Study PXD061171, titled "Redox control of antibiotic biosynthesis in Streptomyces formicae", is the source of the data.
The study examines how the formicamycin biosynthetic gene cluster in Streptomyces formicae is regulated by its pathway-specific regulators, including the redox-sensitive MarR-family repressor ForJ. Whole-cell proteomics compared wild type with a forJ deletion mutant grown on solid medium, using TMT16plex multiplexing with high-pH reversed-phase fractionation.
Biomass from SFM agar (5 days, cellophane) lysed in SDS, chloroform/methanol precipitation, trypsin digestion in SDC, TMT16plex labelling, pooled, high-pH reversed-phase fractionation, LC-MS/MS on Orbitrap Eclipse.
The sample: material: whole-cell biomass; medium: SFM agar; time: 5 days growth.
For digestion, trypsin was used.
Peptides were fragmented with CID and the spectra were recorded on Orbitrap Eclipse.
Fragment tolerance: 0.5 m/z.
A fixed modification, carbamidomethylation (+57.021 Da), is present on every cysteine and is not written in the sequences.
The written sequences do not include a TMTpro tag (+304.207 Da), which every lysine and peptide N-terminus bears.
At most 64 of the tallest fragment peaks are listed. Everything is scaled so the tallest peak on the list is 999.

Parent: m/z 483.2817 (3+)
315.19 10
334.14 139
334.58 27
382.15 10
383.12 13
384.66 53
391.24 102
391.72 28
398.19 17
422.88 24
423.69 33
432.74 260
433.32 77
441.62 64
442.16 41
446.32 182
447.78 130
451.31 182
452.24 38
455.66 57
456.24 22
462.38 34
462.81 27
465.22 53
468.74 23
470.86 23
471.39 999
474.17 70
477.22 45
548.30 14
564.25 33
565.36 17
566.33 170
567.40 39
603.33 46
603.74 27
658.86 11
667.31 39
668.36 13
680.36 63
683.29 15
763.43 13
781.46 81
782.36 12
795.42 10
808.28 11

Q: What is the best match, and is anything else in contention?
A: FDITTDK (99%)

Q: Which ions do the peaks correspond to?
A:
- 451.31: y1
- 566.33: y2
- 334.14: y3^2+
- 391.24: b4^2+
- 781.46: b4
- 680.36: b3
- 384.66: y4^2+
- 667.31: y3
- 668.36: y3 M+1
- 782.36: b4 M+1

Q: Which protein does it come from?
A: Aminopeptidase N (KY5_7107c, A0A291QL00), residues 226 to 232.

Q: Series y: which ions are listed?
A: y1, y2, y3 and y4.

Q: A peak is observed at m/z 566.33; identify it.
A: Assignment for m/z 566.33: y2, i.e. the last 2 residues (DK), charge 1+.